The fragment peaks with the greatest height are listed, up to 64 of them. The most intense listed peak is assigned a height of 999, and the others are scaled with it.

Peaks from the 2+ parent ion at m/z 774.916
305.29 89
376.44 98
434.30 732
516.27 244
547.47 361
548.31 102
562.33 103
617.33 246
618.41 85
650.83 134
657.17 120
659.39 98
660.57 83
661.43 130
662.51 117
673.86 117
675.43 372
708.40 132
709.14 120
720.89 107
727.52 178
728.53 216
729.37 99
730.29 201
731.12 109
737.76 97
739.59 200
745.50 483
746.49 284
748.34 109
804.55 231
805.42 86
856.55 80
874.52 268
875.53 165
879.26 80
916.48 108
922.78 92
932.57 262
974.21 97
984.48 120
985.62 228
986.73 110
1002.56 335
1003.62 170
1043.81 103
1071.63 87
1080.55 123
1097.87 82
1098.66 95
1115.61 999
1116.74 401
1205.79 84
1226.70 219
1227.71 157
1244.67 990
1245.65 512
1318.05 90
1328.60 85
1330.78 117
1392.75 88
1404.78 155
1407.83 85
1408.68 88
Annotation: 434.30 [b1] | 516.27 [y5] | 547.47 [b2] | 548.31 [b2 isotope] | 617.33 [y6] | 618.41 [y6 isotope] | 675.43 [b3] | 745.50 [y7] | 746.49 [y7 isotope] | 804.55 [b4] | 805.42 [b4 isotope] | 874.52 [y8] | 875.53 [y8 isotope] | 932.57 [b5] | 1002.56 [y9] | 1003.62 [y9 isotope] | 1115.61 [y10] | 1116.74 [y10 isotope]
Putative peptide: [iTRAQ8plex]-ELQEQTGNLGR, firm, 99%
Modified residues: an iTRAQ 8-plex tag on the N-terminus
Explained intensity: 46%
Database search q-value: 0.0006
Observed mass: 1547.817 Da

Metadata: Species sampled: Rattus rattus. Sample conditions: material: INS-1E insulinoma cells; strain: INS-1E. Enzyme: trypsin. The measurements used LTQ Orbitrap Velos as the mass spectrometer and CID for fragmentation. Fragment masses are of low resolution, good to about 0.5 m/z.